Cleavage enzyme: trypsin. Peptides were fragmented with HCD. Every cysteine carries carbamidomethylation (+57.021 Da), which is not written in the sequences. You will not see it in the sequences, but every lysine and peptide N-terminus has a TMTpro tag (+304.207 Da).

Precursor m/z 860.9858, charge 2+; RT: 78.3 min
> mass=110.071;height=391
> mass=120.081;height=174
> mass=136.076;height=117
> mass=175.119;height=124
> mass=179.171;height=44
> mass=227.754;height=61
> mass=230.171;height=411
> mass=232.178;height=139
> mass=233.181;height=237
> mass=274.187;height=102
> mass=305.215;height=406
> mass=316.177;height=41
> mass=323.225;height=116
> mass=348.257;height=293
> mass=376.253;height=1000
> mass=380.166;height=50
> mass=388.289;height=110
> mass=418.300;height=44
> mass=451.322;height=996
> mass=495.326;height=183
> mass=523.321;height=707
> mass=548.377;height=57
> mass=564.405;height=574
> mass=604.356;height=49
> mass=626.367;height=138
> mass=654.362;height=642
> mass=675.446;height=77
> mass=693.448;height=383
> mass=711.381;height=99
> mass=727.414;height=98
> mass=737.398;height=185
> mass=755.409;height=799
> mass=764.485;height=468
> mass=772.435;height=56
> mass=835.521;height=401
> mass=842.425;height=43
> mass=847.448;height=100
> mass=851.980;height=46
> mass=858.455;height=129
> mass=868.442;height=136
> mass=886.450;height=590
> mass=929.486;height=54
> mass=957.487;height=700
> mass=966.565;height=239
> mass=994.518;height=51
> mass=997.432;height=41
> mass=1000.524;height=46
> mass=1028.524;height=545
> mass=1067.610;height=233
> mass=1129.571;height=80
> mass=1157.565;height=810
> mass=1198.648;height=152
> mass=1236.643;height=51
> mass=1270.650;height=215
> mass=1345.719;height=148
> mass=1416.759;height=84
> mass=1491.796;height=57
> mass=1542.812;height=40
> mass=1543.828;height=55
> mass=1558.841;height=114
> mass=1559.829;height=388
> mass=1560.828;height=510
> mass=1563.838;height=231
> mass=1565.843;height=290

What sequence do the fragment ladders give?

Taking the precursor at m/z 860.9858 with its charge of 2+, we get a neutral mass of 1719.957 Da.

y-ion series, C-terminus onward, starting at 19.018 (water plus a proton):
y1 451.322: +432.304 = K(+304.21)
y2 564.405: +113.083 = L/I
y3 693.448: +129.043 = E
y4 764.485: +71.037 = A
y5 835.521: +71.036 = A
y6 966.565: +131.044 = M
y7 1067.610: +101.045 = T
y8 1198.648: +131.038 = M
y9 1345.719: +147.071 = F
Beyond the last y ion, up to the whole peptide (MH+): 375.25 = A with the terminal +304.21

b ladder from the N-terminus, baseline proton = 1.007:
b1 376.253: +375.246 = A with the terminal +304.21
b2 523.321: +147.068 = F
b3 654.362: +131.041 = M
b4 755.409: +101.047 = T
b5 886.450: +131.041 = M
b6 957.487: +71.037 = A
b7 1028.524: +71.037 = A
b8 1157.565: +129.041 = E
b9 1270.650: +113.085 = L/I
Final b -> MH+ less water: 432.30 = K(+304.21)

Answer: the peptide is AFMTMAAEIK, with calculated mass 1719.955 Da. The masses do not tell L from I, so that choice is not read from the ladders.

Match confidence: 99%
Assigned peaks: immonium F at 120.081, tag ion at 305.215, a(1) at 348.257, b(1) at 376.253, internal FMT at 380.166, y(1) at 451.322, a(2) at 495.326, b(2) at 523.321, y(2) at 564.405, a(3) at 626.367, b(3) at 654.362, y(3) at 693.448, a(4) at 727.414, b(4)-18 at 737.398, b(4) at 755.409, y(4) at 764.485, y(5) at 835.521, parent-18^2 at 851.980, a(5) at 858.455, b(5)-18 at 868.442, b(5) at 886.450, a(6) at 929.486, b(6) at 957.487, y(6) at 966.565, a(7) at 1000.524, b(7) at 1028.524, y(7) at 1067.610, a(8) at 1129.571, b(8) at 1157.565, y(8) at 1198.648, b(9) at 1270.650, y(9) at 1345.719